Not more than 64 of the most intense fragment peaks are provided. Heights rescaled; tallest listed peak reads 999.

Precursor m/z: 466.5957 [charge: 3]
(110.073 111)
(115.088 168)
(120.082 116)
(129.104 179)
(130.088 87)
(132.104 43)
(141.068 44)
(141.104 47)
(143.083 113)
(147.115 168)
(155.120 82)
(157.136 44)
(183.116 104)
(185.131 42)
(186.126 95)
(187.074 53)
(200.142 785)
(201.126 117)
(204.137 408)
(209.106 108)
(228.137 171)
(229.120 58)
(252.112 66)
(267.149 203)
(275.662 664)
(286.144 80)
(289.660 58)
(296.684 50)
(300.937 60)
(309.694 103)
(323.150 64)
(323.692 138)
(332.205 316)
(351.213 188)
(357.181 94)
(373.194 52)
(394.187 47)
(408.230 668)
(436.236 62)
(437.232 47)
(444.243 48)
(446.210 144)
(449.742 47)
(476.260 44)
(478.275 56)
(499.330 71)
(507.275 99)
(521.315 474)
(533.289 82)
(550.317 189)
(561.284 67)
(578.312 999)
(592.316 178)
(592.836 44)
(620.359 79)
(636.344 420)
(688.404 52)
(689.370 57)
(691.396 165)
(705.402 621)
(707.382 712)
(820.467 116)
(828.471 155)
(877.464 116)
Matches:
1) AAAHNILADLGFGK (very high)
Formula: C63H100N18O18; Calculated monoisotopic mass: 1396.7463 Da; Protein match: NADH:ubiquinone reductase (non-electrogenic) (C122C_0225, A0A9Q3SWG9); Location: 333-346; Taxon: Leuconostoc gasicomitatum
Interpreted peaks: imm(H) (110.073) | a2 (115.088) | imm(F) (120.082) | y1-H2O (129.104) | y1-NH3 (130.088) | b2 (143.083) | y1 (147.115) | int LA-CO (157.136) | int LA (185.131) | a3 (186.126) | int AD (187.074) | int NI-CO (200.142) | int DL-CO (201.126) | y2 (204.137) | int AH (209.106) | int NI (228.137) | int DL (229.120) | int HN (252.112) | int DLG (286.144) | b6++ (289.660) | int AHN (323.150) | int ADLG (357.181) | int AAHN (394.187) | y4 (408.230) | int AHNI (436.236) | y5 (521.315) | a6 (550.317) | b6-NH3 (561.284) | b6 (578.312) | y11++ (592.836) | y6 (636.344) | y7-H2O (689.370) | b7 (691.396) | y7 (707.382) | y8 (820.467) | b9 (877.464)

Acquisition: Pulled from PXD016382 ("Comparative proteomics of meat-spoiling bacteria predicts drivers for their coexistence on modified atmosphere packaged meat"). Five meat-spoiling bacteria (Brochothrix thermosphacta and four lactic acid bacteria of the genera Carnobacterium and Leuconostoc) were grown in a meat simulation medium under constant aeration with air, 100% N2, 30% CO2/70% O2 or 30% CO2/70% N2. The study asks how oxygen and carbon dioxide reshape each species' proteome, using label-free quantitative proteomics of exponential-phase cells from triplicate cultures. Digest: trypsin. Instrument = Q Exactive HF-X; fragmentation = HCD.